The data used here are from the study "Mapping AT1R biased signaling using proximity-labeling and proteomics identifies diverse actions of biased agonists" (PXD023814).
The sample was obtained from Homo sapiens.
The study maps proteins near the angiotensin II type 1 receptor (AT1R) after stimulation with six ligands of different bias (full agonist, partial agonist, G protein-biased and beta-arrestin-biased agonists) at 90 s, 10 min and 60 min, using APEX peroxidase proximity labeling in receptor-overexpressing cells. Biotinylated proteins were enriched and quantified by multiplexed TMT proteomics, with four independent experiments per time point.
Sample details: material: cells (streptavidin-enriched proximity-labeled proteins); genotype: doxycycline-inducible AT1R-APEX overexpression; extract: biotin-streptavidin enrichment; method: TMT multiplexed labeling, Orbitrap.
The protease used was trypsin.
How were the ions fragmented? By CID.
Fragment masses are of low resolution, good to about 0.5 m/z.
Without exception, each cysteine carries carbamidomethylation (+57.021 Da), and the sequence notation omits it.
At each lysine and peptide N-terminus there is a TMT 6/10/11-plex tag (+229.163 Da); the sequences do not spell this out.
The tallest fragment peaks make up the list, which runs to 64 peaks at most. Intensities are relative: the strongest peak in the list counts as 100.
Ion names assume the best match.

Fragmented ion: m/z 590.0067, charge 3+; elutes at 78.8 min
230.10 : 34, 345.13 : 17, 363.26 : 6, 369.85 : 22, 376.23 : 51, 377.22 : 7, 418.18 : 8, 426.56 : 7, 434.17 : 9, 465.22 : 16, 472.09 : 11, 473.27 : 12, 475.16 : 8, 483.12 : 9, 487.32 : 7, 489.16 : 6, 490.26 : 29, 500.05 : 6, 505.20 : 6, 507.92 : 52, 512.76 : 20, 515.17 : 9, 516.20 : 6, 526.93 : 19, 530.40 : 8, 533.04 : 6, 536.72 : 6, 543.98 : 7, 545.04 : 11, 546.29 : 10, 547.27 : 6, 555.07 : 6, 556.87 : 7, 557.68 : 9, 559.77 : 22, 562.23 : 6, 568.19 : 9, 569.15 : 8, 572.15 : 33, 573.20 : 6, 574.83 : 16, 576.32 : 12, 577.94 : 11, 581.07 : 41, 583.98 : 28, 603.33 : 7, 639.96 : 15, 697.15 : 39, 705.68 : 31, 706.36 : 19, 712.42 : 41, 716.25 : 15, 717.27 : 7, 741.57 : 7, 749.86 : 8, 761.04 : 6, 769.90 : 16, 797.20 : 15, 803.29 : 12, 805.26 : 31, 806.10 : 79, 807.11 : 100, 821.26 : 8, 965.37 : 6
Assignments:
345.13	b1
376.23	y1
377.22	y1 iso1
434.17	y5²⁺
473.27	y2-NH3
487.32	a3
490.26	y2
515.17	b3
526.93	b7²⁺
603.33	y3
639.96	b9²⁺
697.15	b10²⁺
712.42	y10²⁺
716.25	y4
717.27	y4 iso1
741.57	b5
Peptide call: DGIILCELINK with a sodium ion in place of a proton (+21.982 Da); the site is not settled 0.90
Taxon: Homo sapiens; Precursor neutral mass: 1766.998 Da